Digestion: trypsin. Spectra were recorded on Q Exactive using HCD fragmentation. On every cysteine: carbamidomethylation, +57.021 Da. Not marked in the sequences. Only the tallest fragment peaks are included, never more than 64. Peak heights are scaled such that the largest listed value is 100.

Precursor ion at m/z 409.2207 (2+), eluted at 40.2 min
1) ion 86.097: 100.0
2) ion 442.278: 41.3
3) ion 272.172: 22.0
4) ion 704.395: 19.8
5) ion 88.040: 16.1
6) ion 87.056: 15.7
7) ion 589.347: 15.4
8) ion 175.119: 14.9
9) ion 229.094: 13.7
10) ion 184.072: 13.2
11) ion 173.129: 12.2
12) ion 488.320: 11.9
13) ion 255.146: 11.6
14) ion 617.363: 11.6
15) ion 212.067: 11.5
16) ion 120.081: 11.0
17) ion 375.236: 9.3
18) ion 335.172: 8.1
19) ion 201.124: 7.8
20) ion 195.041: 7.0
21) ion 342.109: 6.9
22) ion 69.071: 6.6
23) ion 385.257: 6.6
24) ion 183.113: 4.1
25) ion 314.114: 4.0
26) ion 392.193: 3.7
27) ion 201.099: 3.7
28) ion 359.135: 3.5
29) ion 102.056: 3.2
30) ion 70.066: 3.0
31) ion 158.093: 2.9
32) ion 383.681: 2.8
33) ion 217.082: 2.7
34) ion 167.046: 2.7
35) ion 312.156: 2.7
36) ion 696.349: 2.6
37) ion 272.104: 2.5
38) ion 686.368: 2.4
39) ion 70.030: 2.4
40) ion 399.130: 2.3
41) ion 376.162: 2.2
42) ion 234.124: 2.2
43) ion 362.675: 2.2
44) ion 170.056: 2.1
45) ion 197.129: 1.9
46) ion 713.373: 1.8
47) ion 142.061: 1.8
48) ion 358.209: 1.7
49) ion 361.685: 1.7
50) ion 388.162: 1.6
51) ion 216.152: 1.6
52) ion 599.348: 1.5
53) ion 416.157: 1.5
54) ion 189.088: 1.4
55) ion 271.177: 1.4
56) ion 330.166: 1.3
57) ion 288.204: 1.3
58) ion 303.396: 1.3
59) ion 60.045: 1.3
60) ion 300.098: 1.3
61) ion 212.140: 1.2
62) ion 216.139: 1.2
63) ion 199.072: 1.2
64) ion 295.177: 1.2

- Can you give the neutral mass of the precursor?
  A neutral mass of 816.427 Da follows from (m/z − 1.00728) × 2.

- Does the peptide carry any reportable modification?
  No reportable modification.

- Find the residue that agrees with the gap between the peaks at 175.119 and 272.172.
  A residue mass of 97.053, that of proline (P), matches the observed gap of 97.053.

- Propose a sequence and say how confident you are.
  NNFGLPR
How sure: confident, 99%
Alternatives: nothing close

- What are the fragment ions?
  {"Imm-P": 70.066, "Imm-L/I": 86.097, "a1": 87.056, "Imm-F": 120.081, "y1-NH3": 158.093, "y1": 175.119, "a2": 201.099, "b2-NH3": 212.067, "b2": 229.094, "y2-NH3": 255.146, "y2": 272.172, "y5++": 295.177, "b3-NH3": 359.135, "b3": 376.162, "y3": 385.257, "b4-NH3": 416.157, "y4": 442.278, "y5": 589.347, "y6-NH3": 686.368}
Likely interfering peptide: ISEISLR (2+), giving b2 201.124, y2 288.204, b3 330.166, y3 375.236, y4 488.320, y5 617.363, y6 704.395